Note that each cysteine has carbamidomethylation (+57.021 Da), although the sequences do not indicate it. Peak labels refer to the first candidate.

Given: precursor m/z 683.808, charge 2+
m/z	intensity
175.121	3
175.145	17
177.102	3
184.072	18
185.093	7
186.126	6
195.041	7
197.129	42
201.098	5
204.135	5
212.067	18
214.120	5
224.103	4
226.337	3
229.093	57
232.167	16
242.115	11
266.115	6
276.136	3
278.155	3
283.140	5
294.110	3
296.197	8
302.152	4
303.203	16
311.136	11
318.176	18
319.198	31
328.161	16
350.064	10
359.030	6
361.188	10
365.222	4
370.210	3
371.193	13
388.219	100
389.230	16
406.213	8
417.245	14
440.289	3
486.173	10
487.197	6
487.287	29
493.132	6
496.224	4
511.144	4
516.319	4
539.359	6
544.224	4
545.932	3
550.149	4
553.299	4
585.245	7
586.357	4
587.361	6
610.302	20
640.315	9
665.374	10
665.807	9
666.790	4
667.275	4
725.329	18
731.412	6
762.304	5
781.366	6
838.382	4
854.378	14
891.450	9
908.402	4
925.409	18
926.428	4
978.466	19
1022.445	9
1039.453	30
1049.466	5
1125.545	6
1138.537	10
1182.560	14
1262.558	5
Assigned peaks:
278.16 → y2
406.21 → y3
610.30 → y5
725.33 → y6
854.38 → y7
925.41 → y8
1039.45 → y9
229.09 → b2
328.16 → b3
212.07 → b2-NH3
311.14 → b3-NH3
201.10 → a2
Candidates:
1. NNVNAEDGFQMK	0.99
Calculated mass: 1365.5983 Da
Cleavages seen: 8 of 11
Order not shown by the fragments: G8-F9, M11-K12

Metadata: Sample organism: Mustela nigripes. Sample conditions: material: semen (pooled by diet group); method: C18 nanoLC 60 min, Orbitrap Exploris 480, data-dependent acquisition. Proteins were digested with trypsin.